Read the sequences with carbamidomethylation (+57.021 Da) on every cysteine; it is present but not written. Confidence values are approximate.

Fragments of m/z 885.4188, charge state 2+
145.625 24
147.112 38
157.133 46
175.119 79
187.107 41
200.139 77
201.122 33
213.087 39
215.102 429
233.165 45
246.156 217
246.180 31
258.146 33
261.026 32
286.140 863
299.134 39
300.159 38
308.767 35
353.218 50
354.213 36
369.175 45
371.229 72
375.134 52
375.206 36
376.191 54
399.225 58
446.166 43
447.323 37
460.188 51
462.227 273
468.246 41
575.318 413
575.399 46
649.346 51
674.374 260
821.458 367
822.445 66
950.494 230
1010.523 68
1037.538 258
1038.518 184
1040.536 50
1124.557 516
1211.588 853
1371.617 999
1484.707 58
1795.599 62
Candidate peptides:
* VDALCSSSEFVLSEAR 0.99
Theoretical neutral mass: 1768.8302 Da
Precursor error: -4.0 ppm
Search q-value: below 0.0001
From protein: Glycosyltransferase (B9G79_09745, A0A1Z3N8M8)
Protein positions: 132-147
Protein's organism: Bdellovibrio bacteriovorus
Observed mass: 1768.823 Da
Residues whose order the peaks leave open: V1-D2, F10-V11, S13-E14
Ions assigned: y1 = 175.12, y2 = 246.16, y4 = 462.23, y5 = 575.32, y7 = 821.46, y8 = 950.49, y9 = 1037.54, y10 = 1124.56, y11 = 1211.59, y12 = 1371.62, y13 = 1484.71, b2 = 215.10, b3 = 286.14, b4 = 399.23, a2 = 187.11, a3 = 258.15, a4 = 371.23, internal LS = 201.12, internal DALC = 460.19

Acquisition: Experimental condition: organism: Bdellovibrio bacteriovorus; material: cells; extract: whole cell extract; method: Q Exactive, HCD, 120 min gradient. The protease here was trypsin. Fragmentation type: HCD.